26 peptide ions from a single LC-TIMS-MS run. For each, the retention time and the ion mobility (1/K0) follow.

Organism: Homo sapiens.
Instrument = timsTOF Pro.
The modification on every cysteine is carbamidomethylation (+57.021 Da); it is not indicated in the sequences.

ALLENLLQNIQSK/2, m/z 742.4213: 84.7 min, 1/K0 1.033
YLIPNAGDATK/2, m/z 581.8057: 42.5 min, 1/K0 0.922
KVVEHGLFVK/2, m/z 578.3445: 24.7 min, 1/K0 0.910
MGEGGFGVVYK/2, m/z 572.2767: 47.9 min, 1/K0 0.882
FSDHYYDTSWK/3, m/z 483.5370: 41.8 min, 1/K0 0.780
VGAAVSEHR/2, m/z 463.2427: 3.9 min, 1/K0 0.827
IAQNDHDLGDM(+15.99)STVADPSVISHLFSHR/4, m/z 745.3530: 66.9 min, 1/K0 0.985
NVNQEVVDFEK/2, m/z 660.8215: 44.4 min, 1/K0 0.937
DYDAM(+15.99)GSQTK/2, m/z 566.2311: 13.0 min, 1/K0 0.851
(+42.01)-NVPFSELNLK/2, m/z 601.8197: 63.1 min, 1/K0 0.954
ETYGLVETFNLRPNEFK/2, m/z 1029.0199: 72.6 min, 1/K0 1.231
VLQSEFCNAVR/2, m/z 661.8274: 43.3 min, 1/K0 0.958
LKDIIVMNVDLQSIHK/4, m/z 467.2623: 63.9 min, 1/K0 0.794
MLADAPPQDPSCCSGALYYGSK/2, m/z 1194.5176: 55.0 min, 1/K0 1.267
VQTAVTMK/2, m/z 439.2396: 22.7 min, 1/K0 0.795
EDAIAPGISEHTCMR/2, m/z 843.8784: 40.1 min, 1/K0 1.099
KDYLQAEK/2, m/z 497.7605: 16.9 min, 1/K0 0.841
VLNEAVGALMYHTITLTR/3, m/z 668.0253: 81.7 min, 1/K0 0.957
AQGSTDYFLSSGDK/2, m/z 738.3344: 42.7 min, 1/K0 1.005
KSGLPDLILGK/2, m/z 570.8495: 54.8 min, 1/K0 0.911
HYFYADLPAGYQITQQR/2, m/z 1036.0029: 62.0 min, 1/K0 1.198
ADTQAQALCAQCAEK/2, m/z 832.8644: 29.0 min, 1/K0 1.059
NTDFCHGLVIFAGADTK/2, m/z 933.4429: 66.4 min, 1/K0 1.139
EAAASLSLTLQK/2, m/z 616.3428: 50.4 min, 1/K0 0.940
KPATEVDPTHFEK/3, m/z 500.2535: 28.8 min, 1/K0 0.817
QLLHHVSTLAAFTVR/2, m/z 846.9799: 51.3 min, 1/K0 1.126